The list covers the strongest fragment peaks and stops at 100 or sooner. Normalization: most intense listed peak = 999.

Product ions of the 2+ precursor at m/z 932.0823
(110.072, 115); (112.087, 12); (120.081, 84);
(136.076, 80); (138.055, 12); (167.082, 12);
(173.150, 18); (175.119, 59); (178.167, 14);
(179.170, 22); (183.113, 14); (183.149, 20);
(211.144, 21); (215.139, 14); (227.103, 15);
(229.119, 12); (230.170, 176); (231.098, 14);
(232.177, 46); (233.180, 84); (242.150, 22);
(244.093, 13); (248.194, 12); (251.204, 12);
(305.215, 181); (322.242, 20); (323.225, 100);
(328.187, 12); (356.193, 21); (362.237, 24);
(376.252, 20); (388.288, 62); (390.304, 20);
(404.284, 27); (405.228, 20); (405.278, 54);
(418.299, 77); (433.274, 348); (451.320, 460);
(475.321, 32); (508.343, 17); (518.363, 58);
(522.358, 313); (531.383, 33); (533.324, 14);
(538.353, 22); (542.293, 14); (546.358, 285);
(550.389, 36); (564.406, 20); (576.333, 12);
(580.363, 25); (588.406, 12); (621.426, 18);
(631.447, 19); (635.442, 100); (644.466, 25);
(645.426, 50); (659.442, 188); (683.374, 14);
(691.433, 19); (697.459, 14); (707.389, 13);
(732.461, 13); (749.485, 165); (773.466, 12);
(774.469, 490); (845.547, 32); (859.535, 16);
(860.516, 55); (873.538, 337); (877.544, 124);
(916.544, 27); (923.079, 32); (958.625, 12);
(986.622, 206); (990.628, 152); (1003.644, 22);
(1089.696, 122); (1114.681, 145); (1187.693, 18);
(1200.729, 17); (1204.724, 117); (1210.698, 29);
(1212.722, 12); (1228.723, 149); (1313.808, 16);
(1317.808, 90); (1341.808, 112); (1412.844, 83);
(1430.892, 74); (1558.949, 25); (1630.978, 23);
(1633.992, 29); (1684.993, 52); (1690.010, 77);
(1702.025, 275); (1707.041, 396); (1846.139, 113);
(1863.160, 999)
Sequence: [TMTpro]-QIIDVLQNIAK[TMTpro] (prob. 99%)
Mods: a TMTpro tag on the N-terminus and a TMTpro tag on K11 | Molecular formula: C72[13C]14H149N17[15N]4O23 | Cleavages seen: 10 of 10 | Protein's organism: Python bivittatus | Order not shown by the fragments: none
Identified fragments:
229.119	int ID
242.150	int LQ
305.215	cleaved tag
328.187	int IDV
356.193	int LQN
405.278	a1
433.274	b1
451.320	y1
518.363	a2
522.358	y2
546.358	b2
631.447	a3
635.442	y3
659.442	b3
732.461	y4-NH3
749.485	y4
774.469	b4
845.547	a5
860.516	y5-NH3
873.538	b5
877.544	y5
923.079	precursor-H2O^2
958.625	a6
986.622	b6
990.628	y6
1089.696	y7
1114.681	b7
1187.693	y8-NH3
1200.729	a8
1204.724	y8
1228.723	b8
1313.808	a9
1317.808	y9
1341.808	b9
1412.844	b10
1430.892	y10
1863.160	precursor

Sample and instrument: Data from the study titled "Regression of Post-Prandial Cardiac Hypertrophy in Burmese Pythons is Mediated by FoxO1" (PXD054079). The sample originates from Python bivittatus. Protease: trypsin. Measurements were performed with Q Exactive HF-X as the instrument. Peaks come from MaxQuant's processed lists, in which most multiply charged fragments are given as 1+.